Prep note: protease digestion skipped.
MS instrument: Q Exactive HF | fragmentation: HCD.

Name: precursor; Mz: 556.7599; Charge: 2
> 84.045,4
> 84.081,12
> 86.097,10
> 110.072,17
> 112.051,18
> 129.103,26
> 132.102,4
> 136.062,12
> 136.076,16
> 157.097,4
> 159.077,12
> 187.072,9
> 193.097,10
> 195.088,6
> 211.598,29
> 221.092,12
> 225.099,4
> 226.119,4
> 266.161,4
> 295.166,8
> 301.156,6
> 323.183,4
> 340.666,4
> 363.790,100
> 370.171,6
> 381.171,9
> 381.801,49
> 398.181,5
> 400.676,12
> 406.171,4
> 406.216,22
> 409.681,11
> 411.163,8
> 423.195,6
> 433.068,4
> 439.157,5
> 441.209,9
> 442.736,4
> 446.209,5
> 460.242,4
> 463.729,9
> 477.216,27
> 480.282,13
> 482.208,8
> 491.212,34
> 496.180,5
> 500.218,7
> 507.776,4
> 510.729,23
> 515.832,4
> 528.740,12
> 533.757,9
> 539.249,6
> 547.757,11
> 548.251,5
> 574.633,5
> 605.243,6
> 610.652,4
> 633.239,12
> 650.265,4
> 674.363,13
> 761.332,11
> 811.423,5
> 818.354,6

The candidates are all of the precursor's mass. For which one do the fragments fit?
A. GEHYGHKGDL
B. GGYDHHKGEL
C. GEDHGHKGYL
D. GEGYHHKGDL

(C)

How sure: 0.99
Peak identities:
- imm. E-H2O, 84.045
- imm. K-NH3, 84.081
- imm. L/I, 86.097
- imm. H, 110.072
- y1+, 132.102
- imm. Y, 136.076
- a2+, 159.077
- b2+, 187.072
- y2+, 295.166
- int GHK, 323.183
- b7++, 381.171
- b8-H2O++, 400.676
- y7++, 406.216
- b8++, 409.681
- a4+, 411.163
- b4+, 439.157
- int HGHK, 460.242
- y8++, 463.729
- y4+, 480.282
- b9-H2O++, 482.208
- b9++, 491.212
- b5+, 496.180
- p-H2O++, 547.757
- p-NH3++, 548.251
- a6+, 605.243
- b6+, 633.239
- y6+, 674.363
- b7+, 761.332
- y7+, 811.423
- b8+, 818.354